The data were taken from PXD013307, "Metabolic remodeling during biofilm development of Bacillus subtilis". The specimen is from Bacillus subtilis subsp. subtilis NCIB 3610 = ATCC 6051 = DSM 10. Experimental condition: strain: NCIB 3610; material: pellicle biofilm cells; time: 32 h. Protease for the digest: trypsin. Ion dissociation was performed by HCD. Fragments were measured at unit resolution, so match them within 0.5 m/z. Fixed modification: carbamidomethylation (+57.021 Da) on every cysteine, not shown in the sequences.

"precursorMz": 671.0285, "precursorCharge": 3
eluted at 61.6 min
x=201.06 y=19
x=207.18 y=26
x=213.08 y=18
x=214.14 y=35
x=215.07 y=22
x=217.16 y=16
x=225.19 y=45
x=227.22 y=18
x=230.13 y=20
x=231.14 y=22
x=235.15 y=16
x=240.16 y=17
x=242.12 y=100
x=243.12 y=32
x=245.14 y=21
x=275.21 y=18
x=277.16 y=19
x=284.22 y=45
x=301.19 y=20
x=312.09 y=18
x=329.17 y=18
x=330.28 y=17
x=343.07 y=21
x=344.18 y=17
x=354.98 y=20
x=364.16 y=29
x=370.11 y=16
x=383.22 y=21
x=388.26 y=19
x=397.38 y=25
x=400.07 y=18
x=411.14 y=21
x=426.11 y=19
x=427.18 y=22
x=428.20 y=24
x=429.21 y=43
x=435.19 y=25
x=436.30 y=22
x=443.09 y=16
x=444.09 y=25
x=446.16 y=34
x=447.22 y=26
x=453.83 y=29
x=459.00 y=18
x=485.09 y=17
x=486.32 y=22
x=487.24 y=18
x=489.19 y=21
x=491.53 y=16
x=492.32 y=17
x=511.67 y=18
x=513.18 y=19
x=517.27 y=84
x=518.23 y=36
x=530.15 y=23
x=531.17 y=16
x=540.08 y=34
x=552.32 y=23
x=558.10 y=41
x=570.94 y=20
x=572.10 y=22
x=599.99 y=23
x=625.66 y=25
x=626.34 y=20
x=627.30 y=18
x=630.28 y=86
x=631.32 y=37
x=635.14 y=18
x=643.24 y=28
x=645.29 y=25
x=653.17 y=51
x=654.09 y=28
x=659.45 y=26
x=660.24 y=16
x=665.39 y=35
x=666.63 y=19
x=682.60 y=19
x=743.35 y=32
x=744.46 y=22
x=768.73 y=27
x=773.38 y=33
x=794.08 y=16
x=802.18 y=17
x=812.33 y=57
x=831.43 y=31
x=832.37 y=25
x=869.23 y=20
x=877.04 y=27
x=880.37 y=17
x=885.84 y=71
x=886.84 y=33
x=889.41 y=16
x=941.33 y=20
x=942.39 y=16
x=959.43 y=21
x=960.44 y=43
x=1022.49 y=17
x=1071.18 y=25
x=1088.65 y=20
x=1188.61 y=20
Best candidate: LQFSFEATQWNGLTIKK, near certain
Molecular formula: C94H143N23O26
Calculated mass: 2010.0575 Da
Matched intensity: 22%
Backbone bonds with an ion: 10 of 16
Protein match: Major biofilm matrix component (tasA, P54507)
Residues: 224-240
Observed mass: 2010.064 Da
Order taken from the database: L1-Q2, F3-S4, F5-E6, T8-Q9, G12-L13
Peak annotations: 214.14 is a2, 242.12 is b2, 275.21 is y2, 388.26 is y3, 489.19 is y4, 630.28 is y11^2, 659.45 is y6, 665.39 is p-18^3, 768.73 is y13^2, 773.38 is y7, 812.33 is b14^2 or y14^2, 869.23 is b15^2, 885.84 is y15^2, 959.43 is y8, 1188.61 is y10